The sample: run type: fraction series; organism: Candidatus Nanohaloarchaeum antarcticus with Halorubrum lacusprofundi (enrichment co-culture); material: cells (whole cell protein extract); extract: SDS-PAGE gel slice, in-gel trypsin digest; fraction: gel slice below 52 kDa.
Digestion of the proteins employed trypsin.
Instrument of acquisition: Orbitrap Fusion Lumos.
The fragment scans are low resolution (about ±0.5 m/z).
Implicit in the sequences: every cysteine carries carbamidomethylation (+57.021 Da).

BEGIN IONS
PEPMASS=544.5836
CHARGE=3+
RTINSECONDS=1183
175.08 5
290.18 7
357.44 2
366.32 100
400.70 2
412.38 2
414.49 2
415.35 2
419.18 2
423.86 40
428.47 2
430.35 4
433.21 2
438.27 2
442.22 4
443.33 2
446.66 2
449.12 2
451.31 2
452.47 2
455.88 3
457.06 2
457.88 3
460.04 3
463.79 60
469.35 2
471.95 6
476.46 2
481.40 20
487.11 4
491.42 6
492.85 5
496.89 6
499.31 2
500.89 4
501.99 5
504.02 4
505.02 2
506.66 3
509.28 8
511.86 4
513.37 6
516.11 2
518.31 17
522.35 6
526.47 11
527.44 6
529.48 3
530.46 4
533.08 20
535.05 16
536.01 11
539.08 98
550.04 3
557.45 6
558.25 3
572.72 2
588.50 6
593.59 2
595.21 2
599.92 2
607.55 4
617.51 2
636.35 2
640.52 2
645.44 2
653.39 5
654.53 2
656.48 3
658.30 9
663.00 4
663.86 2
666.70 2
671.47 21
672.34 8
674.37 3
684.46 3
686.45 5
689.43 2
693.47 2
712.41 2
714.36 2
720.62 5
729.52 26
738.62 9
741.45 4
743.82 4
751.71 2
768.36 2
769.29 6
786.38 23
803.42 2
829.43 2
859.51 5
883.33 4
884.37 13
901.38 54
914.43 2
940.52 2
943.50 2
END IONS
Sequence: QDGRVDDDGRVEDR (99%)
PTMs: none
Molecular formula: C62H102N24O28
Mass error: -0.3 ppm
Backbone bonds with an ion: 8 of 13
Precursor neutral mass: 1630.729 Da
Residues the ladder does not order: Q1-D2, G3-D6, V11-E12
Identified fragments: 175.08 -> y1 | 290.18 -> y2 | 366.32 -> y6++ | 423.86 -> y7++ | 463.79 -> y12+++ | 481.40 -> y8++ | 518.31 -> y4 | 671.47 -> b6 | 672.34 -> b6 isotope | 674.37 -> y5 | 714.36 -> y6-NH3 | 729.52 -> b13++ | 786.38 -> b7 | 884.37 -> b8-NH3 | 901.38 -> b8